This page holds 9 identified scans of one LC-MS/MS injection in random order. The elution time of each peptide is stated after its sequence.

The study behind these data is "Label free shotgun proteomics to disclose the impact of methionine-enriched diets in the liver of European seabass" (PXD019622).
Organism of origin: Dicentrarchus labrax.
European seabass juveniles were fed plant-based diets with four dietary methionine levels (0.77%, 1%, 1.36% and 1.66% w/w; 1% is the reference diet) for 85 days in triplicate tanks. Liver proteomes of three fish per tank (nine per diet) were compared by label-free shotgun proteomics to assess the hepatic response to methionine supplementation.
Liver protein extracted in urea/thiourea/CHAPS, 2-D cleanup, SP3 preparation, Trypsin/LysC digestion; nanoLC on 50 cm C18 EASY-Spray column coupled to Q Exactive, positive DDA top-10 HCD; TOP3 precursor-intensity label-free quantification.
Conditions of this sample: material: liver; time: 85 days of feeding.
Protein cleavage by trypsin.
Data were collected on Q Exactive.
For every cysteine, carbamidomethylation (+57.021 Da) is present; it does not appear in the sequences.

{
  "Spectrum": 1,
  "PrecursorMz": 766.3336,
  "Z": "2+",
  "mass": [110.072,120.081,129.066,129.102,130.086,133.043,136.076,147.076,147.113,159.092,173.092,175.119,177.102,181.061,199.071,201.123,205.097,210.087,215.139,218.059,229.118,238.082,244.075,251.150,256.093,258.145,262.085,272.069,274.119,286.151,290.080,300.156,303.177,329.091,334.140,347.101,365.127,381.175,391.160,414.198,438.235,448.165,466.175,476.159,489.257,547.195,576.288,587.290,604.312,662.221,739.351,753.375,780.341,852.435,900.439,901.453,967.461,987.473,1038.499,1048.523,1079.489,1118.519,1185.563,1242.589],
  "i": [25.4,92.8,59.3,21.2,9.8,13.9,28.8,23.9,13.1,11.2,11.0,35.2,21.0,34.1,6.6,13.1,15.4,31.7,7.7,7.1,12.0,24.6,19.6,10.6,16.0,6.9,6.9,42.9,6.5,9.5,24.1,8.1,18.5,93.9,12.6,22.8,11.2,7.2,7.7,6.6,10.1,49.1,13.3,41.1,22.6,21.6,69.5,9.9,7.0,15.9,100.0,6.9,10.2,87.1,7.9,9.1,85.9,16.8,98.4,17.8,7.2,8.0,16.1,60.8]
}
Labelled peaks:
y5: 739.35
y8: 1038.50
b3-H2O: 329.09
immonium F: 120.08
y6: 852.44
y7: 967.46
y4: 576.29
y10: 1242.59
b2-H2O: 272.07
b4-H2O: 476.16
y1: 175.12
immonium Y: 136.08
b2: 290.08
b3: 347.10
y3: 489.26
b5-H2O: 547.20
internal GF-CO: 177.10
y2: 303.18
y9: 1185.56
b6-H2O: 662.22
internal GF: 205.10
immonium C(cam): 133.04
internal DL-CO: 201.12
internal FAD: 334.14
internal DL: 229.12
internal CGF: 365.13
immonium W: 159.09
y2-NH3: 286.15
internal ADL: 300.16
internal GFAD: 391.16
internal CG: 218.06
a2: 262.09
internal SW: 274.12
Peptide matches:
- ECGFADLYSWQR, 99%
Probably mixed in: GGLDAMSFSLDYQK, 2+, precursor 766.36. Ions: y1 147.11, b5 414.20, y3 438.24, y6 753.38, y7 900.44, y8 987.47, y9 1118.52
tR = 108.3 min

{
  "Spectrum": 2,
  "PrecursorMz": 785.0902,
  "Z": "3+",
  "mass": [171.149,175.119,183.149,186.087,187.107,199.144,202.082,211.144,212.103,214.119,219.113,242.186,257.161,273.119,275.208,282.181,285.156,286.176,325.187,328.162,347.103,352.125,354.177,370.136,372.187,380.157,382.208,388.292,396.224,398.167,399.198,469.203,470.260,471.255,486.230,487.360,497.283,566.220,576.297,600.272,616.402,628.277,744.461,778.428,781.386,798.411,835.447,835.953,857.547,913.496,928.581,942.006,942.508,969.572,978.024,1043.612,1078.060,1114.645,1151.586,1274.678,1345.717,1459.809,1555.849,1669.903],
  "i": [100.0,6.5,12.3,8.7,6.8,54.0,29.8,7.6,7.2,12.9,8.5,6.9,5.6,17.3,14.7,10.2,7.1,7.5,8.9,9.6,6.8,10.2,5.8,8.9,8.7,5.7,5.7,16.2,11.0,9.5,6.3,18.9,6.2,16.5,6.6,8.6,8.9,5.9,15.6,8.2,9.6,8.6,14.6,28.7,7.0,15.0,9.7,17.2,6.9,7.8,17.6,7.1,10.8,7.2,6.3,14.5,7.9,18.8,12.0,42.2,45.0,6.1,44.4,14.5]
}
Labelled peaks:
a2: 171.15
b2: 199.14
y12: 1345.72
y14: 1555.85
y11: 1274.68
internal SN: 202.08
y14 2+: 778.43
y10: 1114.65
y8: 928.58
internal SNA: 273.12
y15 2+ isotope: 835.95
b5: 471.26
y3: 388.29
b9: 798.41
y2: 275.21
y6: 744.46
y9: 1043.61
y15: 1669.90
internal VN: 214.12
internal PL-CO: 183.15
internal NPLA: 396.22
y18 2+ isotope: 942.51
internal PLA: 282.18
y15 2+: 835.45
y5: 616.40
internal GGVN: 328.16
internal NPL: 325.19
internal NA: 186.09
internal VSNA: 372.19
y4: 487.36
internal PLACAD: 628.28
y21 2+: 1078.06
y17 2+: 913.50
internal PL: 211.14
b3: 286.18
internal NP: 212.10
internal AGGV: 285.16
y18 2+: 942.01
b9-NH3: 781.39
y7: 857.55
internal IK: 242.19
internal VS: 187.11
internal CAD: 347.10
internal IQEV: 470.26
b4-H2O: 382.21
Peptide matches:
- VVSNAGGVNPLACADAIQEVIKK, 99%
tR = 105.8 min

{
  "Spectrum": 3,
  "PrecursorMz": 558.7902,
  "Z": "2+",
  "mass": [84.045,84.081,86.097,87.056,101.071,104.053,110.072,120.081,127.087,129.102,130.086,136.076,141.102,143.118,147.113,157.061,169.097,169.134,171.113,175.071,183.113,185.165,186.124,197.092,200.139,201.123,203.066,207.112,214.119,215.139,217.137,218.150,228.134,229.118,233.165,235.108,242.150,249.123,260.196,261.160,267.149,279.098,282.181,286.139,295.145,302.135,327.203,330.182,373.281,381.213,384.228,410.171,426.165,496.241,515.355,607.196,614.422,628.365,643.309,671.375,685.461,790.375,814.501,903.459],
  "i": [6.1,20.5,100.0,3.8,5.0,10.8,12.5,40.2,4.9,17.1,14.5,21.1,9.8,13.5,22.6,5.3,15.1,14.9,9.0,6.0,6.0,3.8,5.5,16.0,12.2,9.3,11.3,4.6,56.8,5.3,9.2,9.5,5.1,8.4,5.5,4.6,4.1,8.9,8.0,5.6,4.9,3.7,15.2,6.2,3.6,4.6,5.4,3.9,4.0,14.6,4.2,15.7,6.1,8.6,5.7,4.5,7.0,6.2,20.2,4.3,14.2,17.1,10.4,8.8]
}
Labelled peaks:
immonium L/I: 86.10
b2: 214.12
immonium F: 120.08
y1: 147.11
immonium Y: 136.08
immonium K-NH3: 84.08
y5: 643.31
y6: 790.38
y1-H2O: 129.10
b2-NH3: 197.09
internal FFD: 410.17
y3: 381.21
y1-NH3: 130.09
y2-H2O: 200.14
y2: 218.15
y2-NH3: 201.12
y7: 903.46
y4: 496.24
internal FDY: 426.17
internal IF: 261.16
a2: 186.12
internal IF-CO: 233.17
b3: 327.20
internal NI: 228.13
internal FF-CO: 267.15
internal YA-CO: 207.11
internal YA: 235.11
immonium N: 87.06
internal DY: 279.10
internal FF: 295.15
Peptide matches:
- VNIFFDYAK, 99%
Probably mixed in: SDVEAVAALLK, 2+, precursor 558.32. Ions: b2 203.07, y2 260.20, b3 302.14, y3 373.28, y5 515.36, y6 614.42, y7 685.46, y8 814.50
tR = 101.2 min

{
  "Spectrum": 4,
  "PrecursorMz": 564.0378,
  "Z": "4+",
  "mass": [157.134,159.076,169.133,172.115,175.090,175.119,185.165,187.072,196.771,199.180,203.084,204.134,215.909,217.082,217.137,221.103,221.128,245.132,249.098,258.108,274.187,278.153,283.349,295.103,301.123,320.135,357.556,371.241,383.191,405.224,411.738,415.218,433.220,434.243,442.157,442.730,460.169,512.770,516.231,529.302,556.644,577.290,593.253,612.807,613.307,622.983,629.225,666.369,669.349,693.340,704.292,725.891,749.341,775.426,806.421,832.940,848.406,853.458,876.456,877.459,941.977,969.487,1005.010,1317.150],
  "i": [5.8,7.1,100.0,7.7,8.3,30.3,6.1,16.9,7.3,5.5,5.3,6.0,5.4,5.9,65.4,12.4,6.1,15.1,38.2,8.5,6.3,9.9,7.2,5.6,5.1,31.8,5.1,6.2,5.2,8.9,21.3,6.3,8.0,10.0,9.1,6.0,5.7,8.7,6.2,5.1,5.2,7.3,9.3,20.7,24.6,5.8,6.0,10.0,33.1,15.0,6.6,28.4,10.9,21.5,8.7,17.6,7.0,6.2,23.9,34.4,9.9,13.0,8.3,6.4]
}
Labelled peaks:
a2: 217.14
y12 2+: 669.35
y1: 175.12
y13 2+: 725.89
y11 2+ isotope: 613.31
y16 2+: 876.46
y14 2+: 775.43
y7 2+: 411.74
y11 2+: 612.81
y15 2+: 832.94
b2: 245.13
y18 2+: 969.49
y6: 666.37
y9 2+: 512.77
internal AGE: 258.11
y19 2+: 1005.01
y10 2+: 577.29
b7: 704.29
internal SDVI: 415.22
y2: 274.19
y3: 371.24
Peptide matches:
- IMAGESDVIIAESDRHTGPVR, 99%
tR = 55.3 min

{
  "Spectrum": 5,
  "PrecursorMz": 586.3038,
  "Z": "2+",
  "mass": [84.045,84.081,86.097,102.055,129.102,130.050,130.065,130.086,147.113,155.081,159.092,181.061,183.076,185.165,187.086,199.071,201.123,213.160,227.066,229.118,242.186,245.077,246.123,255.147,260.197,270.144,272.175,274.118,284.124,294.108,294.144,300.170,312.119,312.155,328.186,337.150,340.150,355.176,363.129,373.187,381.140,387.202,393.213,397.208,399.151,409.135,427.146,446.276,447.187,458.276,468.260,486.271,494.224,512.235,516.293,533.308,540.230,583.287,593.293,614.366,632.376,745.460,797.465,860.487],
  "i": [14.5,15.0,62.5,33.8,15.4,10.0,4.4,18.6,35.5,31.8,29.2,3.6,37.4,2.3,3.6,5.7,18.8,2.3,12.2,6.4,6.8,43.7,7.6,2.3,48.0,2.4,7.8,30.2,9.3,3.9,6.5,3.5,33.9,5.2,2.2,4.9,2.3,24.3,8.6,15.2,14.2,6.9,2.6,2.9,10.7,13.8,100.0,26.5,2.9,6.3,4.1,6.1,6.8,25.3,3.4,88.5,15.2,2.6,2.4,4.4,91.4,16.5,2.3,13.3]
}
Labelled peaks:
b4: 427.15
y5: 632.38
y4: 533.31
immonium L/I: 86.10
y2: 260.20
internal ED: 245.08
b2: 183.08
y1: 147.11
b3: 312.12
immonium E: 102.06
a2: 155.08
internal SW: 274.12
immonium W: 159.09
y3: 446.28
a5: 512.24
internal VSW-H2O: 355.18
internal DI-CO: 201.12
y1-NH3: 130.09
y6: 745.46
y1-H2O: 129.10
internal VSW: 373.19
b5: 540.23
immonium K-NH3: 84.08
a1: 84.05
b4-H2O: 409.14
y7: 860.49
internal ED-H2O: 227.07
a4: 399.15
a3: 284.12
internal WL-CO: 272.18
internal SW-CO: 246.12
internal SWL: 387.20
y2-H2O: 242.19
internal DI: 229.12
internal IVSW: 486.27
y5-H2O: 614.37
b3-H2O: 294.11
internal WL: 300.17
internal IV-CO: 185.17
internal IV: 213.16
internal DIV: 328.19
Peptide matches:
- [Gln->pyro-Glu]-QAEDIVSWLK, 99%
tR = 145.5 min

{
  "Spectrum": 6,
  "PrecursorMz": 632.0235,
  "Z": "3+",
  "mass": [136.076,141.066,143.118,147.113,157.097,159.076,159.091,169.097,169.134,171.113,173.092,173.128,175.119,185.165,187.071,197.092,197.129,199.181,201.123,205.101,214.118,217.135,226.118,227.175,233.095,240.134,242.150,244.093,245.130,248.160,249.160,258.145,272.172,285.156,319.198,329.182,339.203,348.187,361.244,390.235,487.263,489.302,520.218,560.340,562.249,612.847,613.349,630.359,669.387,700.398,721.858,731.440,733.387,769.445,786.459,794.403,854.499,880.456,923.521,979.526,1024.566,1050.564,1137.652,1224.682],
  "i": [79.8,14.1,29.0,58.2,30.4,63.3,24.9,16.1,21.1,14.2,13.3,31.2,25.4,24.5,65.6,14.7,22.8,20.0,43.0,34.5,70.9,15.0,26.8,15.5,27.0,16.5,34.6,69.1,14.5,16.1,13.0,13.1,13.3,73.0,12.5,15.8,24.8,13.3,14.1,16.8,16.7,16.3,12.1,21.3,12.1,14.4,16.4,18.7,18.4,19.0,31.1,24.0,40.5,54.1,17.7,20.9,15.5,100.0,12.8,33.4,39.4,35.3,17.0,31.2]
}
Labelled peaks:
b3: 244.09
b2: 187.07
a2: 159.08
y1: 147.11
y13 2+: 769.45
y8: 1024.57
internal AGI: 242.15
y10: 1224.68
immonium W: 159.09
y5: 630.36
y11 2+: 669.39
y6: 786.46
y9: 1137.65
internal GIS-H2O: 240.13
y10 2+ isotope: 613.35
internal AGIS: 329.18
y15 2+: 854.50
y10 2+: 612.85
internal GIS: 258.15
y7: 923.52
Peptide matches:
- DAGISLLSITHRPSLWK, 99%
Probably mixed in: VNAVFGWEITK, 2+, precursor 632.34. Ions: b2 214.12, y2 248.16, b3 285.16, y3 361.24, y6 733.39, y7 880.46, y8 979.53, y9 1050.56
tR = 103.5 min

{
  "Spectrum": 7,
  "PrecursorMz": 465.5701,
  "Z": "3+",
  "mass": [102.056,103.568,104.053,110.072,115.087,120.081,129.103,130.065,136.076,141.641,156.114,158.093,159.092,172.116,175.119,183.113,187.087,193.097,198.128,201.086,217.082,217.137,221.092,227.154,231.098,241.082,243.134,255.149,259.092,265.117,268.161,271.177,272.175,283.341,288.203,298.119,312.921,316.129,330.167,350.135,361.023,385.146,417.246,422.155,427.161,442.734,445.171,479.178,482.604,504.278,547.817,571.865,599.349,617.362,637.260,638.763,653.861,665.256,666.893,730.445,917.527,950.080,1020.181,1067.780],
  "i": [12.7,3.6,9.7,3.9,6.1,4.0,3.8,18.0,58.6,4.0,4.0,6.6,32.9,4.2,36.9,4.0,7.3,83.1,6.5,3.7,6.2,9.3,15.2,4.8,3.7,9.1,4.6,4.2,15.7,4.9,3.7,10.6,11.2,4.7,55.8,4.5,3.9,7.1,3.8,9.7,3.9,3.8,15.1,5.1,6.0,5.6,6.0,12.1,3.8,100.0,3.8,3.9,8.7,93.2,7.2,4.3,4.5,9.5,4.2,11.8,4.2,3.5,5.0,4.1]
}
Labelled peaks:
y4: 504.28
y5: 617.36
a2: 193.10
immonium Y: 136.08
y2: 288.20
y1: 175.12
immonium W: 159.09
internal EE: 259.09
b2: 221.09
y3: 417.25
immonium E: 102.06
b4: 479.18
y6: 730.45
y2-NH3: 271.18
b3: 350.14
b5: 665.26
internal EE-H2O: 241.08
y5-H2O: 599.35
a5: 637.26
internal EW: 316.13
y1-NH3: 158.09
internal SE: 217.08
internal EEW-H2O: 427.16
internal EEW: 445.17
internal YEE: 422.16
internal EI: 243.13
internal EW-H2O: 298.12
internal LSE: 330.17
internal EE-CO: 231.10
Peptide matches:
- GYEEWILSEIR, 99%
tR = 132.9 min

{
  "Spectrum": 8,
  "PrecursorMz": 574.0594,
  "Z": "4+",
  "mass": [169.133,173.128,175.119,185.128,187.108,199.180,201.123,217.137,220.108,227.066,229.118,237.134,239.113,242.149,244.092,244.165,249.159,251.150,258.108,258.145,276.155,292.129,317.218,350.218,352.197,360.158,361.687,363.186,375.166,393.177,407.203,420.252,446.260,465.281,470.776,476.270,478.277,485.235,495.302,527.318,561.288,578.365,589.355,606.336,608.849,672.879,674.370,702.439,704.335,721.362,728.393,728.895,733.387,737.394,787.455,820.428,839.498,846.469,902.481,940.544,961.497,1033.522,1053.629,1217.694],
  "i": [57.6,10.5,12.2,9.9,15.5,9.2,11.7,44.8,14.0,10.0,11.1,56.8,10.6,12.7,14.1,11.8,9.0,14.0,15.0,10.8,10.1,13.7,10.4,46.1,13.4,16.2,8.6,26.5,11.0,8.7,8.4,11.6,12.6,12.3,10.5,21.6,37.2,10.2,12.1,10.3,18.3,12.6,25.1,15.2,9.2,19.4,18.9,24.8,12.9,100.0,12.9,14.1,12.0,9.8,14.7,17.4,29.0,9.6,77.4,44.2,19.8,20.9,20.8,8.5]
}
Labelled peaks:
b6: 721.36
b2: 237.13
b3: 350.22
y8: 940.54
b4: 478.28
y7: 839.50
y3: 363.19
y5: 589.36
y6: 702.44
y4: 476.27
y9: 1053.63
y12 2+: 672.88
b7: 820.43
b5: 606.34
internal EGA: 258.11
y13-H2O 2+ isotope: 728.90
internal QD: 244.09
internal HL: 251.15
internal GAY: 292.13
internal LTH: 352.20
b6-NH3: 704.34
y13-H2O 2+: 728.39
internal LQ: 242.15
internal LTHL: 465.28
internal LS: 201.12
y7 2+: 420.25
internal VE: 229.12
y2-H2O: 258.15
internal TH: 239.11
internal LS-CO: 173.13
y8 2+: 470.78
y9 2+: 527.32
internal LQQD: 485.24
y2: 276.16
y13 2+: 737.39
y10 2+: 608.85
Peptide matches:
- VHLQQDVEGAYLTHLLLSEK, 99%
tR = 107.5 min

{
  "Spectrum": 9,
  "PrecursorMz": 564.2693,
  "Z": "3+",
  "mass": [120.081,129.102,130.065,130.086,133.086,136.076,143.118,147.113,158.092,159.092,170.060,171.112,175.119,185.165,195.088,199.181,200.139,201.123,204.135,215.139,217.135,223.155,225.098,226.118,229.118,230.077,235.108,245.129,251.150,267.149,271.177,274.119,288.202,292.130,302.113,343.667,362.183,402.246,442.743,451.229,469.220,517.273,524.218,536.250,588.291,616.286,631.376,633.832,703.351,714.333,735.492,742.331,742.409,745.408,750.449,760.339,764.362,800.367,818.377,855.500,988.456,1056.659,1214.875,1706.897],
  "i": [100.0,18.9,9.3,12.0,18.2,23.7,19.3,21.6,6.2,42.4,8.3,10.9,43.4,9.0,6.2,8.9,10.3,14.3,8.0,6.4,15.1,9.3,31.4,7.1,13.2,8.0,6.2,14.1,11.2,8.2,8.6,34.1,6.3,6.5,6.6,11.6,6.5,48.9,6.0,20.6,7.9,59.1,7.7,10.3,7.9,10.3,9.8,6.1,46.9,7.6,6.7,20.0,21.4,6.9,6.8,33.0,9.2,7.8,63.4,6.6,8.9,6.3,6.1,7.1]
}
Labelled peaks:
immonium F: 120.08
y6: 818.38
y4: 517.27
y3: 402.25
y5: 703.35
y1: 175.12
immonium W: 159.09
internal DW-CO: 274.12
b7: 760.34
b2: 225.10
b7-H2O: 742.33
internal GI-CO: 143.12
internal PF-CO: 217.14
internal ID-CO: 201.12
internal PF: 245.13
internal ID: 229.12
y5-NH3 2+: 343.67
internal GI: 171.11
b5: 616.29
internal PFFSG: 536.25
b9: 988.46
y2-NH3: 271.18
internal DN: 230.08
b4: 469.22
a5: 588.29
y6-H2O: 800.37
internal DW: 302.11
internal FSG: 292.13
y2: 288.20
y1-NH3: 158.09
internal FS: 235.11
Peptide matches:
- SHPFFSGIDWDNIR, 99%
tR = 107.0 min